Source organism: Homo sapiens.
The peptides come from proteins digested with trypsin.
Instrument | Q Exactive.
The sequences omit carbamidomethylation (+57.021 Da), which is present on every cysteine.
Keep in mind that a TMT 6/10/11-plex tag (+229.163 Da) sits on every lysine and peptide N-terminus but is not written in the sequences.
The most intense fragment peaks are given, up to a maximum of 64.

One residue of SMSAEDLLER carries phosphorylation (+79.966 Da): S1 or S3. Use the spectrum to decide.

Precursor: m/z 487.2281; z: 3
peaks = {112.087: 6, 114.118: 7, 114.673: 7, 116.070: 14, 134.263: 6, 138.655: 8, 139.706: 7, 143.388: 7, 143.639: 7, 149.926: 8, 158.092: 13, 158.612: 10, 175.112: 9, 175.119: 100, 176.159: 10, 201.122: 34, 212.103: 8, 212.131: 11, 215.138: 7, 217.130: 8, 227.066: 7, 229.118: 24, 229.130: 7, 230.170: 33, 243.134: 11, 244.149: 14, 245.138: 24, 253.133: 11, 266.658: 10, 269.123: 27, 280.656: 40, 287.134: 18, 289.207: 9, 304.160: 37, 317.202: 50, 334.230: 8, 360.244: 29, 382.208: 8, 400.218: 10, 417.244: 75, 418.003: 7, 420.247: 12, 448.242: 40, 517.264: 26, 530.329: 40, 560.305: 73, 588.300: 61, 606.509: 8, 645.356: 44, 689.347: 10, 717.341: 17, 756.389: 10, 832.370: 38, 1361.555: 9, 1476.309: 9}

The location is S3: SMS[Phospho]AEDLLER. The ions b1 at 317.202 and b2 at 448.242 fit S3 and not S1.

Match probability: 0.99
Annotation: y1 at 175.119, y2 at 304.160, y3 at 417.244, y4 at 530.329, y5 at 645.356, b1 at 317.202, b2 at 448.242, y1-17 at 158.092, y2-17 at 287.134, y3-17 at 400.218, y6-18 at 756.389, b3-98 at 517.264, b4-98 at 588.300, b5-98 at 717.341, b6-98 at 832.370, a1 at 289.207, a2 at 420.247, internal DL-28 at 201.122, internal LE-28 at 215.138, internal DL at 229.118, internal LE at 243.134, imm. R-17 at 112.087, whole tag at 230.170